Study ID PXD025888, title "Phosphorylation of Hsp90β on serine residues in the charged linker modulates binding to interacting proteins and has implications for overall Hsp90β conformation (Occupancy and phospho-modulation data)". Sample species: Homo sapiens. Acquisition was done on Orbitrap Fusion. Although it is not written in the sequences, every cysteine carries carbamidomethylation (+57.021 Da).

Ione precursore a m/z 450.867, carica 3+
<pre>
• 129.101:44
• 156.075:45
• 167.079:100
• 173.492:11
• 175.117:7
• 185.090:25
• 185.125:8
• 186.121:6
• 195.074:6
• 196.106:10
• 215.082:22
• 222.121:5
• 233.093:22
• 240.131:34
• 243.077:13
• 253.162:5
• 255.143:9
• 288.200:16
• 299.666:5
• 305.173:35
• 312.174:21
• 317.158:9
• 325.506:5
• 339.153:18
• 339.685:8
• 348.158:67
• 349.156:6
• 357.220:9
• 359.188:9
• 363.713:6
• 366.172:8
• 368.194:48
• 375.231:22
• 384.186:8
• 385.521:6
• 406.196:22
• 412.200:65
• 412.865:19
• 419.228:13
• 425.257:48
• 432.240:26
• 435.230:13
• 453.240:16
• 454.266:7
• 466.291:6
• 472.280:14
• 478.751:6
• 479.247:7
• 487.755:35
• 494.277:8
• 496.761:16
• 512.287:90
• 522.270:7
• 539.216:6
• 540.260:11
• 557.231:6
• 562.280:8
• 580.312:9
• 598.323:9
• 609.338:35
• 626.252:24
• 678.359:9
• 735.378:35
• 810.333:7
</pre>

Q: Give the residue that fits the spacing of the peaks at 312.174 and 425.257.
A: It works out to 113.083, which fits leucine or isoleucine (L/I) (residue mass 113.084).

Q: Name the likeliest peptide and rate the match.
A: EMEKGS(ph)PSLRH
Certainty: 99%
Also possible: none close

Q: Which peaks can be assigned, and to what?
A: y_4 (512.287); y_3 (425.257); y_7-98^2+ (368.194); y_1 (156.075); y_7-98 (735.378); y_5^2+ (305.173); y_5 (609.338); y_8-98^2+ (432.240); a_2 (233.093); y_2 (312.174); y_9-98^2+ (496.761); b_2-18 (243.077); y_6-98 (678.359); int(SLR) (357.220); y_4-18 (494.277); y_6-98^2+ (339.685); y_10-98^2+ (562.280); int(PSLR) (454.266); b_5-18 (557.231)

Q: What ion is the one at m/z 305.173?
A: It is y_5^2+ at m/z 305.173: the last 5 residues (PSLRH), charge 2+.

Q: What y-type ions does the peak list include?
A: y1, y2, y3, y4 and y5.

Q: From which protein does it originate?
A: TBC1 domain family member 14 (TBC1D14, Q9P2M4), residues 683 to 693.